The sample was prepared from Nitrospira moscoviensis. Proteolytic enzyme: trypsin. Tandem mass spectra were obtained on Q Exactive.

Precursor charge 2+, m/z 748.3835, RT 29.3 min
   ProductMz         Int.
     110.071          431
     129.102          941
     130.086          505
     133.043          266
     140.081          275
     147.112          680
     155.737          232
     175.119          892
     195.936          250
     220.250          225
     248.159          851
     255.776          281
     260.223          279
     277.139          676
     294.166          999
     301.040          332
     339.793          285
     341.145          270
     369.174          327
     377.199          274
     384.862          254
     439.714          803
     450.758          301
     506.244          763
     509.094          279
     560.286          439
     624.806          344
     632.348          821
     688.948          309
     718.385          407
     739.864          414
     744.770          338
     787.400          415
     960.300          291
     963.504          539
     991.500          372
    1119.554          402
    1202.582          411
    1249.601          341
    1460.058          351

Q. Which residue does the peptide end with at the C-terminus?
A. Lysine [K].

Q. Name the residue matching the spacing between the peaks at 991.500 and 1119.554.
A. Gap 128.054: glutamine (Q), residue mass 128.059.

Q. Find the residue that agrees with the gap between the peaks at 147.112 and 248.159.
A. The interval measures 101.047 and matches threonine (T), residue mass 101.048.

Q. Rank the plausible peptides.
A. HRPDVLC(cam)LQETK
Conf.: secure
Other possibilities: n/a

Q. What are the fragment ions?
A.
| m/z | ion |
|---|---|
| 110.071 | imm. H |
| 129.102 | y1-18 |
| 130.086 | y1-17 |
| 133.043 | imm. C(cam) |
| 147.112 | y1 |
| 248.159 | y2 |
| 277.139 | b2-17 |
| 294.166 | b2 |
| 377.199 | y3 |
| 439.714 | b7^2+ |
| 506.244 | b4 |
| 560.286 | b9^2+ |
| 624.806 | b10^2+ |
| 718.385 | b6 |
| 739.864 | precursor-17^2+ |
| 991.500 | b8 |
| 1119.554 | b9 |
| 1202.582 | y10 |

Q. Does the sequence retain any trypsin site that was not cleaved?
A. None.

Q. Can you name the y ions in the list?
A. y1, y2, y3 and y10.

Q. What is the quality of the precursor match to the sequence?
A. The m/z should be 748.3879 in theory, so the error is -5.9 ppm.